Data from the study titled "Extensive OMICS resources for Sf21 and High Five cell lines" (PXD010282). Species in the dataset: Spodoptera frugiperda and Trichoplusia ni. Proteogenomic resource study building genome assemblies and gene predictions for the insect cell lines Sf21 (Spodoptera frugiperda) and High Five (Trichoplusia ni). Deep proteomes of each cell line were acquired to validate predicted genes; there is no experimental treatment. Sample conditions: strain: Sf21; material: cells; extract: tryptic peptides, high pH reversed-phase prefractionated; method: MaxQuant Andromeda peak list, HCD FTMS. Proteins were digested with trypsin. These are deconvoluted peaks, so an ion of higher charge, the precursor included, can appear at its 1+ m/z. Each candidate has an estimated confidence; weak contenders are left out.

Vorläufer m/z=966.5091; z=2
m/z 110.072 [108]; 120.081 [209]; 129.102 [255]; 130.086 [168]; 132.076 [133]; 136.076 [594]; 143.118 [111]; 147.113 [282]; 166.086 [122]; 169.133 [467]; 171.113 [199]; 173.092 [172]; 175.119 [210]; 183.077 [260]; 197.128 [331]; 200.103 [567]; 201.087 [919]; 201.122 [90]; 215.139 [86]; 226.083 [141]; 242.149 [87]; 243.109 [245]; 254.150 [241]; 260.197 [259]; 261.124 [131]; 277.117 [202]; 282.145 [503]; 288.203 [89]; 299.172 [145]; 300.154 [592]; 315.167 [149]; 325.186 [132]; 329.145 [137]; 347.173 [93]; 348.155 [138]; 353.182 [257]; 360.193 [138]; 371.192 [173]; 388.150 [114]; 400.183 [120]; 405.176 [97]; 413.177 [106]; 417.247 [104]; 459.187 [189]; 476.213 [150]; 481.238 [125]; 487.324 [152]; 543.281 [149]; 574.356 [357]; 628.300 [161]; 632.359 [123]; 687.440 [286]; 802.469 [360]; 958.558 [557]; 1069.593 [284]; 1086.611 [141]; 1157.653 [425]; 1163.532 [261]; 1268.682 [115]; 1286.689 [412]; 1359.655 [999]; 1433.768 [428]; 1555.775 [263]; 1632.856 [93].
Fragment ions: {"y(1)": 147.113, "y(2)": 260.197, "y(4)": 487.324, "y(5)": 574.356, "y(6)": 687.440, "y(7)": 802.469, "y(9)": 958.558, "y(10)": 1086.611, "y(11)": 1157.653, "y(12)": 1286.689, "y(13)": 1433.768, "y(15)": 1632.856, "b(2)": 201.087, "b(3)": 300.154, "b(4)": 371.192, "y(1)-H2O": 129.102, "y(1)-NH3": 130.086, "y(10)-NH3": 1069.593, "y(12)-H2O": 1268.682, "b(2)-H2O": 183.077, "b(3)-H2O": 282.145, "b(4)-H2O": 353.182, "b(5)-H2O": 481.238, "a(2)": 173.092, "int. AV-CO": 143.118, "int. AV": 171.113, "int. AQ": 200.103, "int. LS": 201.122, "int. AVA": 242.149, "int. FE": 277.117, "int. VAQ": 299.172, "int. LSN": 315.167, "int. EAQ": 329.145, "int. AQF": 347.173, "int. FEA": 348.155, "int. QGVD": 400.183, "int. QFE": 405.176, "int. AQFE": 476.213, "imm F": 120.081}
Best candidate: EAVAQFEAQGVDLSNIIK
Certainty: firm
Mods: none; Elemental formula: C85H138N22O29; Monoisotopic mass: 1931.0000 Da; Precursor mass error: +1.9 ppm; Share of listed intensity explained: 64%; Cleavages seen: 14 of 17; Measured neutral mass: 1931.004 Da